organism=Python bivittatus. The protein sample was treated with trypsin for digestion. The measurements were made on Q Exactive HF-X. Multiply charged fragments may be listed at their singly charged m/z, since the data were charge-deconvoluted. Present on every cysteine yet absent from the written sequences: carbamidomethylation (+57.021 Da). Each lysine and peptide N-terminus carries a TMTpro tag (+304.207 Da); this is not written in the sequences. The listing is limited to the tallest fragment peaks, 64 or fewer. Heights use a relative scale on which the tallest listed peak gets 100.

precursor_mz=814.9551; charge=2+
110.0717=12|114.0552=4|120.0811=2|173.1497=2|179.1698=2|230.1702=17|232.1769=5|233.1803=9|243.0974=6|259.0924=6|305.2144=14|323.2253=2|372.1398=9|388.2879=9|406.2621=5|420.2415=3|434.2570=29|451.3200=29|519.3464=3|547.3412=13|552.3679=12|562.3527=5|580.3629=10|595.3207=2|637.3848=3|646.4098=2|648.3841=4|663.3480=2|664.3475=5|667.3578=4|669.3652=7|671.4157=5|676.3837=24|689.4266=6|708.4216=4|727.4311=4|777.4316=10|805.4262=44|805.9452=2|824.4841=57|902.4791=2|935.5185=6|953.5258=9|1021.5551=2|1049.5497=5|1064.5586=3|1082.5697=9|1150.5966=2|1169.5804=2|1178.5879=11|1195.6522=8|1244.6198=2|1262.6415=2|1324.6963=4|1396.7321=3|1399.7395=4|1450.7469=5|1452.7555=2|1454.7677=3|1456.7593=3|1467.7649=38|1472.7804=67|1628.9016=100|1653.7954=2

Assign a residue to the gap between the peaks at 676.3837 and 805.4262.
The residue mass of glutamate (E) is 129.0426, which matches the gap of 129.0425.

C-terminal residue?
Lysine (K)

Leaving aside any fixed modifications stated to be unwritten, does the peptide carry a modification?
Modifications to report: none.

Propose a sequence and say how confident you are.
EIEEPFEK
Certainty: confident, 99%
Competing matches: none in contention

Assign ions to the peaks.
120.0811 is imm. F, 259.0924 is internal-EE, 305.2144 is intact tag, 406.2621 is a1, 434.2570 is b1, 451.3200 is y1, 519.3464 is a2, 547.3412 is b2, 562.3527 is y2-18, 580.3629 is y2, 648.3841 is a3, 676.3837 is b3, 727.4311 is y3, 777.4316 is a4, 805.4262 is b4, 805.9452 is p-18(2+), 824.4841 is y4, 902.4791 is b5, 935.5185 is y5-18, 953.5258 is y5, 1021.5551 is a6, 1049.5497 is b6, 1064.5586 is y6-18, 1082.5697 is y6, 1150.5966 is a7, 1178.5879 is b7, 1195.6522 is y7, 1628.9016 is p

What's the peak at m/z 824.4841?
The ion observed at m/z 824.4841 is y4. It represents the last 4 residues (PFEK), charge 1+.

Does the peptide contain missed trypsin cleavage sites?
Zero missed sites.

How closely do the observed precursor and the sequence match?
Calculated m/z 814.9550 implies an error of +0.1 ppm.